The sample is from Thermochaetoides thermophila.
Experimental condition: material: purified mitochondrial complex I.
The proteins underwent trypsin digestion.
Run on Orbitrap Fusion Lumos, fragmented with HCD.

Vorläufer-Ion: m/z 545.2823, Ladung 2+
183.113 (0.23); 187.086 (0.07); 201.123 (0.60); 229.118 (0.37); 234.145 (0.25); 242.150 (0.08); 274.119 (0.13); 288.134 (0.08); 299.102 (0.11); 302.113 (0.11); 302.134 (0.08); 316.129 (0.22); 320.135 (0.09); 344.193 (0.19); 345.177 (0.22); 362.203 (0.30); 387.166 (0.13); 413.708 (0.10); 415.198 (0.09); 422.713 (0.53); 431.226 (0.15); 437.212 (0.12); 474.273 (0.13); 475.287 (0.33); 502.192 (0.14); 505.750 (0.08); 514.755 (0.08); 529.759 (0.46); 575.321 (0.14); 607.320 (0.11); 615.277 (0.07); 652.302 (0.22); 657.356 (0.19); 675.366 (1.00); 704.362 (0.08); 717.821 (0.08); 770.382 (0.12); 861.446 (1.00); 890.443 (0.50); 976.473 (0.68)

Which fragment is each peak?
234.15 (y2 +SK) | 362.20 (y3 +Q) | 475.29 (y4 +I) | 675.37 (y6 +EA) | 861.45 (y7 +W) | 431.23 (y7++) | 976.47 (y8 +D) | 229.12 (b2 +LD) | 415.20 (b3 +W) | 615.28 (b5 +EA) | 344.19 (y3-H2O) | 345.18 (y3-NH3) | 657.36 (y6-H2O) | 422.71 (y7-NH3++) | 201.12 (a2) | 242.15 (internal-IQ) | 274.12 (internal-DW-CO) | 288.13 (internal-WE-CO) | 302.11 (internal-DW) | 316.13 (internal-WE) | 387.17 (internal-WEA) | 502.19 (internal-DWEA)

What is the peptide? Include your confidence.
1) LDWEAIQSK, very strong
Further peaks fit a co-eluting peptide: TVWETPVMK, charge 2, m/z 545.78; its peaks: 474.27 (y4) | 575.32 (y5) | 704.36 (y6) | 890.44 (y7)